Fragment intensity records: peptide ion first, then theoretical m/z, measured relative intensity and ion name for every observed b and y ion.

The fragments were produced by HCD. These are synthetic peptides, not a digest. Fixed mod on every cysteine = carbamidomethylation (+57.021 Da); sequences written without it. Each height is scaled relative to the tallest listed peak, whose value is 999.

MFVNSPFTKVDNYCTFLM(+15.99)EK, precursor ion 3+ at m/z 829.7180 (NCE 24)
147.1128 : 44 "y1"
276.1554 : 35 "y2"
279.1162 : 816 "b2"
378.1846 : 275 "b3"
423.1908 : 138 "y3"
472.7144 : 64 "y7++"
492.2275 : 59 "b4"
536.2748 : 84 "y4"
554.2461 : 92 "y8++"
579.2595 : 167 "b5"
633.8130 : 59 "b11++"
683.3433 : 118 "y5"
690.8345 : 64 "b12++"
772.3661 : 51 "b13++"
782.3627 : 43 "y12++"
784.3909 : 247 "y6"
832.8866 : 68 "y13++"
906.4208 : 52 "y14++"
924.4284 : 22 "b8"
944.4216 : 344 "y7"
954.9471 : 999 "y15++"
998.4632 : 491 "y16++"
1052.5233 : 30 "b9"
1055.4846 : 886 "y17++"
1105.0188 : 749 "y18++"
1106.4993 : 21 "b18++"
1107.4850 : 130 "y8"
1178.5531 : 151 "y19++"
1221.5278 : 69 "y9"
1266.6188 : 29 "b11"
1336.5548 : 117 "y10"
1380.6616 : 43 "b12"
1435.6232 : 39 "y11"
1563.7181 : 23 "y12"

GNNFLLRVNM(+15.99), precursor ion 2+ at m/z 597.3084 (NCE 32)
166.0532 : 967 "y1"
172.0717 : 412 "b2"
280.0962 : 260 "y2"
286.1146 : 322 "b3"
379.1646 : 73 "y3"
408.2298 : 14 "b7++"
433.1830 : 134 "b4"
535.2657 : 503 "y4"
546.2671 : 58 "b5"
648.3497 : 975 "y5"
761.4338 : 999 "y6"
815.4523 : 270 "b7"
908.5023 : 315 "y7"
914.5207 : 115 "b8"
1022.5452 : 101 "y8"
1028.5636 : 93 "b9"

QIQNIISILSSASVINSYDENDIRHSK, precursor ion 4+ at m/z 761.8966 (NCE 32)
147.1128 : 95 "y1"
234.1448 : 74 "y2"
242.1499 : 173 "b2"
370.2085 : 62 "b3"
371.2037 : 82 "y3"
484.2514 : 163 "b4"
499.7543 : 22 "y8++"
527.3049 : 131 "y4"
597.3355 : 459 "b5"
638.7994 : 41 "y10++"
640.3889 : 194 "y5"
682.3155 : 100 "y11++"
710.4196 : 190 "b6"
739.3369 : 339 "y12++"
755.4158 : 60 "y6"
795.8790 : 685 "y13++"
797.4516 : 346 "b7"
845.4132 : 237 "y14++"
869.4588 : 109 "y7"
888.9292 : 800 "y15++"
910.5356 : 179 "b8"
924.4478 : 433 "y16++"
967.9637 : 492 "y17++"
998.5014 : 99 "y8"
1011.4798 : 999 "y18++"
1068.0219 : 314 "y19++"
1113.5283 : 70 "y9"
1168.0798 : 142 "y21++"
1276.5917 : 51 "y10"
1363.6237 : 92 "y11"
1477.6666 : 106 "y12"
1590.7507 : 67 "y13"

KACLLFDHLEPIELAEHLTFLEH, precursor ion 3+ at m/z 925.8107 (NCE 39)
156.0768 : 999 "y1"
200.1394 : 52 "b2"
285.1194 : 155 "y2"
360.1700 : 59 "b3"
398.2034 : 84 "y3"
448.7349 : 21 "y7++"
473.2541 : 83 "b4"
493.2498 : 180 "b8++"
545.2719 : 72 "y4"
548.7747 : 7 "y9++"
549.7919 : 33 "b9++"
586.3381 : 87 "b5"
605.3168 : 16 "y10++"
614.3132 : 111 "b10++"
646.3195 : 89 "y5"
662.8395 : 49 "b11++"
719.3816 : 37 "b12++"
733.4066 : 60 "b6"
759.4036 : 62 "y6"
774.9065 : 9 "y13++"
783.9029 : 27 "b13++"
840.4449 : 20 "b14++"
848.4335 : 266 "b7"
875.9634 : 9 "b15++"
896.4625 : 52 "y7"
940.4847 : 20 "b16++"
985.4924 : 96 "b8"
1025.5051 : 12 "y8"
1096.5422 : 20 "y9"
1098.5764 : 53 "b9"
1209.6262 : 22 "y10"
1227.6190 : 73 "b10"

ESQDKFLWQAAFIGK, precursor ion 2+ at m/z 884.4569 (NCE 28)
147.1128 : 161 "y1"
204.1343 : 999 "y2"
217.0819 : 31 "b2"
317.2183 : 647 "y3"
345.1405 : 54 "b3"
460.1674 : 149 "b4"
464.2867 : 521 "y4"
535.3239 : 306 "y5"
581.7800 : 106 "b9++"
588.2624 : 172 "b5"
606.3610 : 378 "y6"
617.2986 : 330 "b10++"
652.8171 : 314 "b11++"
654.8768 : 219 "y11++"
712.3903 : 127 "y12++"
726.3513 : 91 "b12++"
734.4196 : 406 "y7"
776.4196 : 99 "y13++"
819.9355 : 244 "y14++"
848.4149 : 362 "b7"
920.4988 : 751 "y8"
1033.5829 : 537 "y9"
1162.5527 : 106 "b9"
1180.6514 : 599 "y10"
1233.5898 : 83 "b10"
1304.6270 : 196 "b11"
1308.7463 : 136 "y11"
1423.7732 : 127 "y12"
1451.6954 : 181 "b12"
1564.7794 : 137 "b13"
1621.8009 : 29 "b14"

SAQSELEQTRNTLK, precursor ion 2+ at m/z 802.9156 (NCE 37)
147.1128 : 383 "y1"
159.0764 : 590 "b2"
260.1969 : 218 "y2"
287.1350 : 422 "b3"
361.2445 : 58 "y3"
374.1670 : 259 "b4"
475.2875 : 85 "y4"
503.2096 : 69 "b5"
551.8144 : 61 "y9++"
631.3886 : 225 "y5"
659.8517 : 78 "y11++"
723.8810 : 71 "y12++"
732.4363 : 351 "y6"
860.4948 : 619 "y7"
989.5374 : 927 "y8"
1102.6215 : 918 "y9"
1130.5437 : 47 "b10"
1231.6641 : 478 "y10"
1318.6962 : 999 "y11"
1345.6343 : 80 "b12"
1446.7546 : 45 "y12"

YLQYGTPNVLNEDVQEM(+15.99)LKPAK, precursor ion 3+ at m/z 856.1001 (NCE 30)
147.1128 : 151 "y1"
218.1499 : 60 "y2"
277.1547 : 462 "b2"
315.2027 : 804 "y3"
405.2133 : 621 "b3"
443.2976 : 181 "y4"
556.3817 : 55 "y5"
568.2766 : 117 "b4"
703.4171 : 78 "y6"
709.3532 : 70 "y12++"
765.8953 : 88 "y13++"
815.4294 : 98 "y14++"
832.4597 : 78 "y7"
920.9773 : 999 "y16++"
960.5182 : 173 "y8"
971.5012 : 182 "y17++"
1000.0119 : 369 "y18++"
1059.5867 : 92 "y9"
1081.5436 : 336 "y19++"
1145.5729 : 93 "y20++"
1174.6136 : 165 "y10"
1303.6562 : 121 "y11"
1417.6991 : 246 "y12"
1530.7832 : 160 "y13"
1629.8517 : 50 "y14"

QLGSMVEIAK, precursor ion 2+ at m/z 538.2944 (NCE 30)
147.1128 : 194 "y1"
218.1499 : 306 "y2"
242.1499 : 120 "b2"
299.1714 : 22 "b3"
331.2340 : 194 "y3"
345.6964 : 45 "y6++"
389.2124 : 29 "y7++"
417.7231 : 8 "y8++"
460.2766 : 310 "y4"
559.3450 : 495 "y5"
690.3855 : 401 "y6"
745.3549 : 6 "b7"
777.4175 : 155 "y7"
834.4390 : 999 "y8"
929.4761 : 16 "b9"
947.5230 : 90 "y9"

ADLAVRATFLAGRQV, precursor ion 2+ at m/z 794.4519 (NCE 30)
246.1448 : 19 "y2"
300.1554 : 56 "b3"
371.1925 : 45 "b4"
459.2674 : 25 "y4"
470.2609 : 10 "b5"
530.3045 : 27 "y5"
609.3593 : 14 "y11++"
626.3621 : 37 "b6"
643.3886 : 28 "y6"
644.8779 : 22 "y12++"
671.8831 : 165 "b13++"
701.4199 : 999 "y13++"
735.9124 : 44 "b14++"
790.4570 : 22 "y7"
891.5047 : 35 "y8"
945.5153 : 17 "b9"
962.5418 : 49 "y9"
1058.5994 : 37 "b10"
1129.6365 : 30 "b11"
1186.6578 : 10 "b12"

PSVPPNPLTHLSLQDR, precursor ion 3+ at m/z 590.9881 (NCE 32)
175.1190 : 73 "y1"
185.0921 : 151 "b2"
266.1479 : 126 "y4++"
284.1605 : 57 "b3"
381.2133 : 23 "b4"
418.2045 : 12 "y3"
434.7354 : 24 "y7++"
485.2592 : 21 "y8++"
531.2885 : 13 "y4"
590.3276 : 263 "y10++"
592.3090 : 40 "b6"
618.3206 : 80 "y5"
647.3491 : 62 "y11++"
695.8755 : 158 "y12++"
731.4046 : 49 "y6"
744.4019 : 999 "y13++"
793.9361 : 27 "y14++"
837.4521 : 19 "y15++"
868.4636 : 48 "y7"
969.5112 : 38 "y8"
1082.5953 : 14 "y9"
1179.6481 : 53 "y10"
1293.6909 : 11 "y11"
1390.7438 : 27 "y12"

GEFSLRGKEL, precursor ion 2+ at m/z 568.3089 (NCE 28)
132.1019 : 64 "y1"
187.0713 : 365 "b2"
261.1445 : 79 "y2"
334.1397 : 93 "b3"
358.2267 : 6 "y6++"
389.2395 : 14 "y3"
401.7427 : 87 "y7++"
421.1718 : 52 "b4"
438.2403 : 44 "b8++"
446.2609 : 63 "y4"
475.2769 : 864 "y8++"
502.7616 : 999 "b9++"
534.2559 : 10 "b5"
539.7982 : 104 "y9++"
602.3621 : 127 "y5"
690.3569 : 100 "b6"
715.4461 : 166 "y6"
747.3784 : 32 "b7"
802.4781 : 482 "y7"
875.4734 : 406 "b8"
949.5466 : 424 "y8"
1004.5160 : 64 "b9"

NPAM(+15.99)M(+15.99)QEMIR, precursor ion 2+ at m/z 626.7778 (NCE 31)
175.1190 : 434 "y1"
212.1030 : 565 "b2"
288.2030 : 225 "y2"
419.2435 : 210 "y3"
485.7114 : 193 "y7++"
521.2299 : 171 "y8++"
548.2861 : 149 "y4"
569.7563 : 999 "y9++"
676.3447 : 388 "y5"
823.3801 : 414 "y6"
970.4155 : 517 "y7"
1041.4526 : 339 "y8"

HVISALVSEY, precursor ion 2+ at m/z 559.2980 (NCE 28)
182.0812 : 541 "y1"
237.1346 : 94 "b2"
311.1237 : 69 "y2"
311.1896 : 68 "b6++"
350.2187 : 77 "b3"
360.7238 : 136 "b7++"
398.1558 : 148 "y3"
404.2398 : 97 "b8++"
437.2507 : 28 "b4"
468.7611 : 15 "b9++"
497.2242 : 29 "y4"
508.2878 : 288 "b5"
621.3719 : 999 "b6"
720.4403 : 596 "b7"
807.4723 : 210 "b8"
881.4615 : 10 "y8"
936.5149 : 179 "b9"